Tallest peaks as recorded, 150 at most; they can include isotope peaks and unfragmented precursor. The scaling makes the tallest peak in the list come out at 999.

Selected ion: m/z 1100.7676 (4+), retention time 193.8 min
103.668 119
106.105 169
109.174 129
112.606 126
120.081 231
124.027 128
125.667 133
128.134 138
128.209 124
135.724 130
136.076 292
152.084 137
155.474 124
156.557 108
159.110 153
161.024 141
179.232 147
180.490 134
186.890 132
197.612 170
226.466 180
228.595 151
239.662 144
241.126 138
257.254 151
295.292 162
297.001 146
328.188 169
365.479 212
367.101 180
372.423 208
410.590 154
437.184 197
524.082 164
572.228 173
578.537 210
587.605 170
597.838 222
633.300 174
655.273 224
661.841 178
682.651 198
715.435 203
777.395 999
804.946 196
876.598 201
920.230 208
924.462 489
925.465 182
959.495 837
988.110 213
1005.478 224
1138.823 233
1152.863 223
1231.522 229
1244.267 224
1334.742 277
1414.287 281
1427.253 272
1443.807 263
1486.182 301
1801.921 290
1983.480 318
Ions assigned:
| m/z | ion |
|---|---|
| 959.495 | y6 |
| 1005.478 | y15^2 |
| 777.395 | b5 |
| 924.462 | b6 |
| 120.081 | imm(F) |
| 136.076 | imm(Y) |
| 128.134 | reporter |
| 925.465 | b6 13C |
Match: (tmt)-FSPTDFYTVMEPSVVGDC(cam)ETTYNIETDIPNEDQK(tmt)
Assignment confidence: 0.60

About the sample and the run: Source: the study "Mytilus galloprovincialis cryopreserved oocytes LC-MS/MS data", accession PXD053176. Organism(s): Mytilus galloprovincialis. Conditions of this sample: material: oocytes; multiplexed conditions: seawater control, DMSO 1.5 M, ethylene glycol 1.5 M, each cryoprotectant with flash freezing or monitored slow freezing; fraction: 5. Digestion: trypsin. The instrument used was LTQ Orbitrap Elite.